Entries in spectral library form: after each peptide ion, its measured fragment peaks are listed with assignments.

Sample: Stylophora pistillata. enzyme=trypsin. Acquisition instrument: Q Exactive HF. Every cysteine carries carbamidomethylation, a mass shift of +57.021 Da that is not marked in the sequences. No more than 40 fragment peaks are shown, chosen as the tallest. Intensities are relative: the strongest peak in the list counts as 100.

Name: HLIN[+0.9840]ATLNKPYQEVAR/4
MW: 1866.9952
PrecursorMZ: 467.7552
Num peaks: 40
110.071 19 immonium H
120.080 9
129.102 48
136.075 17 immonium Y
175.118 15 y1
185.164 37
187.144 18
209.091 23
213.159 10
223.155 25 a2
225.133 5
226.118 32
233.127 6
243.144 17 internal NK
246.156 5 y2
251.150 40 b2
303.337 9
317.171 8 b6-H2O++
345.222 9 y3
346.223 17 b3-H2O
359.714 17
364.233 14 b3
431.721 7 y7++
474.265 26 y4
479.260 34 b4
485.771 5
544.276 5 y9-NH3++
550.295 24 b5
552.789 14 y9++
585.297 6 y5-NH3
602.324 19 y5
633.279 7
633.333 23 b6-H2O
641.780 6
650.323 7
651.338 9 b6
721.360 34
765.381 7 y6
846.417 7
862.439 100 y7
Assignment confidence: 99%

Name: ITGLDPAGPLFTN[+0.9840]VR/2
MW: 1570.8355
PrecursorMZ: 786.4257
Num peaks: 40
120.081 13 immonium F
129.102 3
136.075 4
142.122 4
143.117 5 internal GL-CO
159.076 3 internal TG
169.096 5 internal PA
171.112 5 internal GL
175.118 10 y1
187.143 19 a2
197.128 4 b2-H2O
201.123 3
215.138 21 b2
217.097 3
226.117 3 internal PAG
235.107 3
244.165 5 a3
254.149 21 b3-H2O
272.159 17 b3
274.186 36 y2
286.139 7 internal GLD
357.248 13 a4
369.176 3
385.243 3 b4
387.186 28 internal TGLD
482.260 4 b5-H2O
490.258 4 y4
500.270 12 b5
536.791 17 y10++
633.333 6
637.330 5 y5
746.418 3
799.395 4
847.464 19 y7
893.482 4
904.486 24 y8
975.523 11 y9
1072.575 100 y10
1187.604 19 y11
1357.706 7 y13
Assignment confidence: 99%

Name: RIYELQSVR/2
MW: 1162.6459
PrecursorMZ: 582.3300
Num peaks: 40
101.071 13 immonium Q
102.055 12 immonium E
112.087 23 immonium R-NH3
120.081 41
129.102 52
130.086 10
136.076 18 immonium Y
147.112 22
157.108 12 y1-H2O
157.134 14
158.092 20 y1-NH3
169.097 10
173.128 16
175.119 100 y1
186.123 16
187.144 10
201.123 16
215.139 15
217.082 13
232.140 16
235.107 13
274.187 10 y2
286.139 15
290.146 17
301.888 14
489.223 25
538.290 10
562.298 17 b4
573.817 75 prec-NH3++
602.360 15 y5
636.243 15
761.418 13
765.282 32
878.367 15
894.468 17 y7
961.545 16 a8
977.489 12
989.544 11 b8
1007.547 20 y8
1104.604 14
Assignment confidence: 85%
Other possibilities: RLYEIARDK (confidence 15%)

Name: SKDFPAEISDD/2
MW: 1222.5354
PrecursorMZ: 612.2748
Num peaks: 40
103.357 20
116.681 16
120.081 43 immonium F
129.102 79
132.756 16
134.045 39 y1
136.076 22
152.399 16
157.061 21
169.097 32 internal PA
173.129 24 internal IS-CO
175.071 39 internal SD-CO
175.119 22
176.746 18
201.123 21 internal IS
203.066 100 internal SD
216.134 20 b2
231.061 31 y2-H2O
249.072 90 y2
298.139 95 internal PAE
298.702 14
301.836 34
313.150 19 b3-H2O
316.150 15 internal ISD
318.094 21 y3-H2O
331.162 24 b3
336.103 65 y3
355.070 19
357.067 20
383.229 24
388.184 14 b7++
411.223 29 internal PAEI
419.192 46
449.188 31 y4
478.230 53 b4
646.320 21 b6
746.320 44 y7
775.362 96 b7
888.450 47 b8
975.481 16 b9
Assignment confidence: 99%